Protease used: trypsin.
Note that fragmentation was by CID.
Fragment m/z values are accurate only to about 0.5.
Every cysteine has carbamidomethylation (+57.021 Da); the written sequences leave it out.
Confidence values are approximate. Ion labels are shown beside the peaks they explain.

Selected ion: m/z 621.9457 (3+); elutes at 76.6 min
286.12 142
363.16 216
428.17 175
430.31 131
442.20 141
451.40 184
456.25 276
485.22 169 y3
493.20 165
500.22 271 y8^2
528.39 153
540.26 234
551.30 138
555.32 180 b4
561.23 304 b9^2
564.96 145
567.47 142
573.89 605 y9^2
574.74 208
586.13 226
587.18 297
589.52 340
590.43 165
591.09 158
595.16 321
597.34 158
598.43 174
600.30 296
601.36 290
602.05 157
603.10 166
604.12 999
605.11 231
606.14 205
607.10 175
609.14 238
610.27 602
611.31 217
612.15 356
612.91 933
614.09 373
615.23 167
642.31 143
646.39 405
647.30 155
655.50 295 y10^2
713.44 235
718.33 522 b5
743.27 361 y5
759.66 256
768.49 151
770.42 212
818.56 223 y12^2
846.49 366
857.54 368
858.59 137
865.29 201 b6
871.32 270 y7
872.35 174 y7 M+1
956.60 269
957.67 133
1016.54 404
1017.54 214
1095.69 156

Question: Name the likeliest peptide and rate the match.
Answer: LDYYYFQGAEEYFR (confidence 99%)

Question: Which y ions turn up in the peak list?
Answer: y3, y5, y7, y8, y9, y10 and y12.